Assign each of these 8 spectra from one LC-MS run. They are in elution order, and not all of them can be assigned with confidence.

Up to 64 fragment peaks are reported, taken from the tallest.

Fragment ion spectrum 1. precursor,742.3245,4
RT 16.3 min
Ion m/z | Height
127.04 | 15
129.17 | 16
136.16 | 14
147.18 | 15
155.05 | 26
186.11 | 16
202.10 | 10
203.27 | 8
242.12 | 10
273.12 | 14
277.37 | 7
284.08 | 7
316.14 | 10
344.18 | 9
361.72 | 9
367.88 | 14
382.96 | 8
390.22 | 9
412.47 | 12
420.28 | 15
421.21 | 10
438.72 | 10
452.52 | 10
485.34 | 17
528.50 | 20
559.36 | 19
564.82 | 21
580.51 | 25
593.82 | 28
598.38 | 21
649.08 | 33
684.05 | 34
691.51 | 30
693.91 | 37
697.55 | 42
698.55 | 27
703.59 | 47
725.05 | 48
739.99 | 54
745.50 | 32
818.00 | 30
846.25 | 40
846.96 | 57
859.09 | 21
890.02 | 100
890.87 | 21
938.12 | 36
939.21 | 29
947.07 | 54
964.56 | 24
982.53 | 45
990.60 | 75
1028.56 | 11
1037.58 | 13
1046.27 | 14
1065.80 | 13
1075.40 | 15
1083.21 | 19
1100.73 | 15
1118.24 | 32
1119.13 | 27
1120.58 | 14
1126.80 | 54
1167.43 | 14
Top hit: GPSGTDTVSGQSNSGNN(deam)GNNGKDREDSWK
Chance of being right: 0.40
Not ruled out: GPSGTDTVSGQSNSGNNGNN(deam)GKDREDSWK (confidence 0.40); GPSGTDTVSGQSNSGN(deam)NGNNGKDREDSWK (confidence 0.10); GPSGTDTVSGQSNSGNNGN(deam)NGKDREDSWK (confidence 0.05)
Protein match: Trinucleotide repeat-containing gene 6B protein (Tnrc6b, Q8BKI2) | Protein positions: 467-495 | Taxon: Mus musculus
Assignments (top candidate):
- a2, 127.04
- y1-18, 129.17
- y1, 147.18
- b2, 155.05
- b3, 242.12
- y2-17, 316.14
- y3, 420.28
- y15^3, 564.82
- y16^3, 593.82
- y19^3 or y12^2, 703.59
- y14^2, 818.00
- y15^2, 846.25
- y16^2, 890.02
- y27^3 or y17-18^2, 938.12
- y17^2, 947.07
- y18^2, 990.60
- y20^2, 1083.21
- y9, 1120.58
- y21^2, 1126.80

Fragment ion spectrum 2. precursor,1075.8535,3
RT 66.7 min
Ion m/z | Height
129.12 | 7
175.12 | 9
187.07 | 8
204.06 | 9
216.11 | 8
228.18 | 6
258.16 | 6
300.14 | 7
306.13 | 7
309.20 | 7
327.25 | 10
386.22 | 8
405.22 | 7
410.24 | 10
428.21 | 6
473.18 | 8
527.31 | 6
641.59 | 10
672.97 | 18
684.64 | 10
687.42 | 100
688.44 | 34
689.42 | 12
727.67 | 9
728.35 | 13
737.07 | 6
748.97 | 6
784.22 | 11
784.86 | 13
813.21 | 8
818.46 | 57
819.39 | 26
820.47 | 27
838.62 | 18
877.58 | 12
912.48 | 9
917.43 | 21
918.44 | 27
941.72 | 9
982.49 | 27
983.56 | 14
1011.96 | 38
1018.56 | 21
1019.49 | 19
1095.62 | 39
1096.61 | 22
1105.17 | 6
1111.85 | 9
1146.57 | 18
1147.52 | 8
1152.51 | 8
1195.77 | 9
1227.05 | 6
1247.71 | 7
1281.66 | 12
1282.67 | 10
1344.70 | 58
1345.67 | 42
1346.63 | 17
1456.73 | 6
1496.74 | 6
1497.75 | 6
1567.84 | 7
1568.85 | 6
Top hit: AADGPGD(-h2o)RFIIGESQAGEQPTQTVMPGQVMR
Chance of being right: 0.70
Not ruled out: AAD(-h2o)GPGDRFIIGESQAGEQPTQTVMPGQVMR (confidence 0.10)
Assignments (top candidate):
- y1, 175.12
- b3, 258.16
- y2, 306.13
- y3, 405.22
- b13^2, 641.59
- y12^2, 672.97
- y6, 687.42
- y6+i, 688.44
- y13^2, 737.07
- b15^2, 748.97
- b16^2, 784.86
- b17^2, 813.21
- y7, 818.46
- y7+i, 819.39
- b18^2, 877.58
- y8, 917.43
- b19^2, 941.72
- b10, 982.49
- b10+i, 983.56
- y9, 1018.56
- b11, 1095.62
- b11+i, 1096.61
- y10, 1146.57
- y10+i, 1147.52
- b12, 1152.51
- b24-18^2, 1195.77
- y11, 1247.71
- b13, 1281.66
- b13+i, 1282.67
- y12, 1344.70
- y12+i, 1345.67
- b15, 1496.74
- b15+i, 1497.75
- b16, 1567.84

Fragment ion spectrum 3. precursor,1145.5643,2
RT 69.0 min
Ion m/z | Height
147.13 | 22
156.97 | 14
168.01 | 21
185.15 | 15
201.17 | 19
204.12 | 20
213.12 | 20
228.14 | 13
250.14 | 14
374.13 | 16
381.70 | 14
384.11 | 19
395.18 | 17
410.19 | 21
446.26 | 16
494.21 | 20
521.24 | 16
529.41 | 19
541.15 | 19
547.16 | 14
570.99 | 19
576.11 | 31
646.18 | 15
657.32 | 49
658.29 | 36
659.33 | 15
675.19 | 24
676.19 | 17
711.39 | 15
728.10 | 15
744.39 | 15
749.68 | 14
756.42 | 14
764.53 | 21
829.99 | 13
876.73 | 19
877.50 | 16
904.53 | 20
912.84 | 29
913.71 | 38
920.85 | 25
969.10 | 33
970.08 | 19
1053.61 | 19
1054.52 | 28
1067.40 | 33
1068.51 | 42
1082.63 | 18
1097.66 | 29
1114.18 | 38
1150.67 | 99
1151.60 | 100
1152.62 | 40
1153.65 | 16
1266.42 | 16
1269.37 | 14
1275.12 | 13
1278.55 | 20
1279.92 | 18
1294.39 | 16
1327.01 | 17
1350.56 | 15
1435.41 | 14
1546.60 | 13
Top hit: GTSTVLPSASLHAPPEPIEEAEG with an M+1 precursor
Chance of being right: 0.20
Not ruled out: SNLMM(ox)SLFEPGPEPLQWLGK (confidence 0.10)
Assignments (top candidate):
- b3-18, 228.14
- b5, 446.26
- b6-18, 541.15
- y7, 744.39
- y18-18^2, 913.71
- y10, 1067.40
- b12, 1151.60
- b12+i, 1152.62
- y15, 1546.60

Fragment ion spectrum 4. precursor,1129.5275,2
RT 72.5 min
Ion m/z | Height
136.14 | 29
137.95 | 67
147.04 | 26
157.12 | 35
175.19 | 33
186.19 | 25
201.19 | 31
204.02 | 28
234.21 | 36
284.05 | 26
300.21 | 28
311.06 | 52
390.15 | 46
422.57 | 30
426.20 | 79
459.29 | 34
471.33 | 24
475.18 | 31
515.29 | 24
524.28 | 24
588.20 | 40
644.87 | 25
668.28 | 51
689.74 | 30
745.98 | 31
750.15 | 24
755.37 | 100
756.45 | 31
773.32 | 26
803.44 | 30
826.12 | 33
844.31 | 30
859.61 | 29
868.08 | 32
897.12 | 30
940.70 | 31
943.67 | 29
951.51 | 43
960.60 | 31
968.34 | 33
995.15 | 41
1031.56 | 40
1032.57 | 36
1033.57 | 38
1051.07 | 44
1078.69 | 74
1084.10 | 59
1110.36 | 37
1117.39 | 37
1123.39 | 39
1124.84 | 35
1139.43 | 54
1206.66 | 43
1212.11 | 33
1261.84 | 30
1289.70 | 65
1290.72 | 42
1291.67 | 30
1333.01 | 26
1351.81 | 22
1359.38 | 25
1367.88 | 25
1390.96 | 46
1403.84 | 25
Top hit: M(ox)YDLNSNNPNPIISYDGVSK with an M+1 precursor
Chance of being right: 0.99
Chemical formula: C97H149N25O35S | Backbone bonds with an ion: 10 of 19 | Protein match: Target of rapamycin complex subunit LST8 (Mlst8, Q9DCJ1) | Protein positions: 67-86 | Taxon: Mus musculus | Order not shown by the fragments: M1-Y2, L4-N7, P9-N10, P11-I13, Y15-D16, G17-V18
Assignments:
- Imm-Y, 136.14
- y1, 147.04
- y2, 234.21
- b2, 311.06
- y4, 390.15
- b3, 426.20
- y6, 668.28
- y7, 755.37
- y7+i, 756.45
- b8, 968.34
- y10, 1078.69
- y12, 1289.70
- y12+i, 1290.72
- y13, 1403.84

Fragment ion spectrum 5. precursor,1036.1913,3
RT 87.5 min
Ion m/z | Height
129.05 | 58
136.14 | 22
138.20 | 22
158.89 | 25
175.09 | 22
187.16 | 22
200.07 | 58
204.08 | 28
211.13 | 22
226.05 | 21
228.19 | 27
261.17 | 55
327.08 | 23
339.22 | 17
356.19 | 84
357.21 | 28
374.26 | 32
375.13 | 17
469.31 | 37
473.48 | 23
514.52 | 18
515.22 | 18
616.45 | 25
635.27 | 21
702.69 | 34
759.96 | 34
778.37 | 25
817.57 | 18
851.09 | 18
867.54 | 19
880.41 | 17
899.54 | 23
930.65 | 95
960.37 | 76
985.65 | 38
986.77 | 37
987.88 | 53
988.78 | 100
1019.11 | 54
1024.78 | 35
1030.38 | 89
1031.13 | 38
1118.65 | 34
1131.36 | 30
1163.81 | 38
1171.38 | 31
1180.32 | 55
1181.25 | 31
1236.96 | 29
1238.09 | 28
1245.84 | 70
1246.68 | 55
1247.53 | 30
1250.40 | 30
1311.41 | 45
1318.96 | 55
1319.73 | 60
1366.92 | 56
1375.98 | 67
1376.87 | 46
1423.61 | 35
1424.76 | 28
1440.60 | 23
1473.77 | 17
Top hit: NLQLFMENKQ(deam)PEDDLFDRLNTGILNK
Chance of being right: 0.35
Not ruled out: NLQLFMEN(deam)KQPEDDLFDRLNTGILNK (confidence 0.30); NLQLFMENKQPEDDLFDRLNTGILNK with an M+1 precursor (confidence 0.30)
Protein match: DNA topoisomerase 1 (Top1, Q04750) | Protein positions: 552-577 | Taxon: Mus musculus
Assignments (top candidate):
- y1-18, 129.05
- a2, 200.07
- b2-17, 211.13
- b2, 228.19
- y2, 261.17
- b3-17, 339.22
- b3, 356.19
- b3+i, 357.21
- y3, 374.26
- b4, 469.31
- y9^2, 515.22
- b5, 616.45
- y12^2, 702.69
- y13^2, 759.96
- y14^2, 817.57
- y22^3, 880.41
- y16^2, 930.65
- b25^3, 987.88
- p-18^3, 1030.38
- b9, 1118.65
- y22^2, 1319.73
- y23^2, 1375.98
- b24^2, 1423.61
- y24^2, 1440.60
- b12, 1473.77

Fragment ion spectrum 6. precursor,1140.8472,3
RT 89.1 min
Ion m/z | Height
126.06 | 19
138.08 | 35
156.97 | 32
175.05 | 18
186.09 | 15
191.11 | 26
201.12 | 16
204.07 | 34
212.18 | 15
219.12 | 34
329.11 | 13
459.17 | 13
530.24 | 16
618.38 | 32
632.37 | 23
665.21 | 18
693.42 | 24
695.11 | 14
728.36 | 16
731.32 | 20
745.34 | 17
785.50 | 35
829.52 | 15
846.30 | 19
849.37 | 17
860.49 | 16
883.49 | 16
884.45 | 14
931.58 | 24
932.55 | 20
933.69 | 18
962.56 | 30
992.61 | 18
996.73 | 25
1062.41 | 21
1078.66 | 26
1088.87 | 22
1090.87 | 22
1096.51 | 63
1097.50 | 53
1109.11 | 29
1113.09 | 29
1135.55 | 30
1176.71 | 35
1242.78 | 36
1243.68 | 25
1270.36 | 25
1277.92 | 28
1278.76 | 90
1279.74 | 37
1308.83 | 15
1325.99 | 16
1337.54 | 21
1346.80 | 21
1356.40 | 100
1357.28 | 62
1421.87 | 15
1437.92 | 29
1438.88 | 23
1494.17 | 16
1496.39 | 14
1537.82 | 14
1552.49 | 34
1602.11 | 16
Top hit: AFVDNYGVAM(ox)E(-h2o)TAEKCCQANAQFAEISENLR
Chance of being right: 0.50
Not ruled out: AFVDNYGVAM(ox)ET(-h2o)AEKCCQANAQFAEISENLR (confidence 0.20); AFVDNYGVAM(ox)ETAE(-h2o)KCCQANAQFAEISENLR (confidence 0.15)
Protein match: Breakpoint cluster region protein (Bcr, Q6PAJ1) | Protein positions: 592-622 | Taxon: Mus musculus
Assignments (top candidate):
- y1, 175.05
- a2, 191.11
- b2-18, 201.12
- b2, 219.12
- b5-17, 530.24
- y5, 618.38
- b6-17, 693.42
- y6, 731.32
- b8-17, 849.37
- y7, 860.49
- y8, 931.58
- y9, 1078.66
- y22^2, 1242.78
- y11 or y23^2, 1277.92
- y25^2, 1356.40
- y26^2, 1437.92
- y28^2, 1552.49
- y29^2, 1602.11

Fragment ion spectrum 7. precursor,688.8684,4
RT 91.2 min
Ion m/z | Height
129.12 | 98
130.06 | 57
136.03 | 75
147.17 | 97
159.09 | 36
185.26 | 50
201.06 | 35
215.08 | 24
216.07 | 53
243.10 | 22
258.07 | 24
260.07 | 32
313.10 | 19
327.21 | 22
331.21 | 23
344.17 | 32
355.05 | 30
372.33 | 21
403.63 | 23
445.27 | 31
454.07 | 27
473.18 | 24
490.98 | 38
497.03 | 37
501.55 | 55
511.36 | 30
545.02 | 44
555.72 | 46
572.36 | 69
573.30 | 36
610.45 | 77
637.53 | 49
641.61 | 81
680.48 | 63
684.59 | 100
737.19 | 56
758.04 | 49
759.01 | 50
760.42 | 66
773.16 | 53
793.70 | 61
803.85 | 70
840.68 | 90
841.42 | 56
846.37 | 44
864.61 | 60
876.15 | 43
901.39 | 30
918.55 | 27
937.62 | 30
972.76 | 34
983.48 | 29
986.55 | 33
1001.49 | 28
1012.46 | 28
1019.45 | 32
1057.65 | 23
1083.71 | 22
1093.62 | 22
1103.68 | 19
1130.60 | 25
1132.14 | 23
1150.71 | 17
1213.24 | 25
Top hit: TNQELEDKLHALASLSHSWIFAIK with an M+1 precursor
Chance of being right: 0.99
Chemical formula: C125H195N33O37 | Backbone bonds with an ion: 16 of 23 | Protein match: Tight junction-associated protein 1 (Tjap1, Q9DCD5) | Protein positions: 108-131 | Taxon: Mus musculus | Order not shown by the fragments: T1-N2, K8-L9, H10-A11, A13-L15, S18-I20
Assignments:
- y1-18, 129.12
- y1, 147.17
- Imm-W, 159.09
- b2, 216.07
- y2-17, 243.10
- y2, 260.07
- b3-17, 327.21
- y3, 331.21
- b3, 344.17
- y12^3, 454.07
- b4, 473.18
- y8^2, 501.55
- y9^2, 545.02
- y17^3, 641.61
- y12^2, 680.48
- y13^2, 737.19
- b20^3, 759.01
- y21^3, 803.85
- y15^2, 841.42
- y22^3, 846.37
- y7, 864.61
- b16^2, 876.15
- y8-18, 983.48
- y8, 1001.49
- y18^2, 1019.45
- y19^2, 1083.71

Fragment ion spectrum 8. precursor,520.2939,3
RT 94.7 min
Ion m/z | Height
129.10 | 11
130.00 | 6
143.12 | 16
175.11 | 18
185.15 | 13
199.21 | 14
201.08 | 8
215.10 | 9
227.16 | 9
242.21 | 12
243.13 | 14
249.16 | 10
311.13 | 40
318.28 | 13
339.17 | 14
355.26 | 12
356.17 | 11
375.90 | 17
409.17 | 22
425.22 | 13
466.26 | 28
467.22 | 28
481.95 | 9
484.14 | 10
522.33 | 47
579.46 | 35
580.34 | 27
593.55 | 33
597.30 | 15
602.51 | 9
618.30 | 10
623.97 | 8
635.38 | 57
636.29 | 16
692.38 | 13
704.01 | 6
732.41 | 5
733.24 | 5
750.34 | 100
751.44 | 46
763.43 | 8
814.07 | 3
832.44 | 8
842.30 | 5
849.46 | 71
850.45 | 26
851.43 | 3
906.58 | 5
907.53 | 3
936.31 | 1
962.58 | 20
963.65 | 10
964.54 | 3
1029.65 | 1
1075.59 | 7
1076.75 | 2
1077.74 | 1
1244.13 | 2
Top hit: QGGIQLLVDLLD(-h2o)HR
Chance of being right: 0.90
Chemical formula: C69H115N21O20 | Precursor error: -1.8 ppm | Backbone bonds with an ion: 10 of 13 | Protein match: Catenin delta-2 (Ctnnd2, O35927) | Protein positions: 588-601 | Taxon: Mus musculus | Order not shown by the fragments: Q1-G3, D12-H13
Assignments:
- y1, 175.11
- a3, 215.10
- b3, 243.13
- y5^2, 318.28
- b4-17, 339.17
- y6^2, 375.90
- y3, 409.17
- y7^2, 425.22
- b5-18, 466.26
- y8^2, 481.95
- b5, 484.14
- y4, 522.33
- y10-18^2, 593.55
- b6, 597.30
- y10^2, 602.51
- y5-17, 618.30
- y5, 635.38
- y5+i, 636.29
- b7-18, 692.38
- y6-18, 732.41
- y6, 750.34
- y6+i, 751.44
- y7-17, 832.44
- y7, 849.46
- y7+i, 850.45
- b9-18, 906.58
- y8, 962.58
- y8+i, 963.65
- y9, 1075.59
- y9+i, 1076.75

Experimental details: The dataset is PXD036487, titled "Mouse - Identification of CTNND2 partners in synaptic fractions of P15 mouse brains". Sample species: Mus musculus. The study seeks binding partners of the synaptic protein CTNND2 (delta-catenin) in developing synapses. Synaptic membrane fractions from postnatal day 15 mouse brains were immunoprecipitated with an anti-CTNND2 antibody or control rabbit IgG, and the bound proteins were identified by LC-MS/MS. Conditions of this sample: strain: Swiss; material: brain synaptic membrane fraction; time: postnatal day 15. Protease for the digest: trypsin. Fragmentation was carried out by HCD, with Orbitrap Fusion as the instrument. MS2 resolution: low (0.5 m/z tolerance).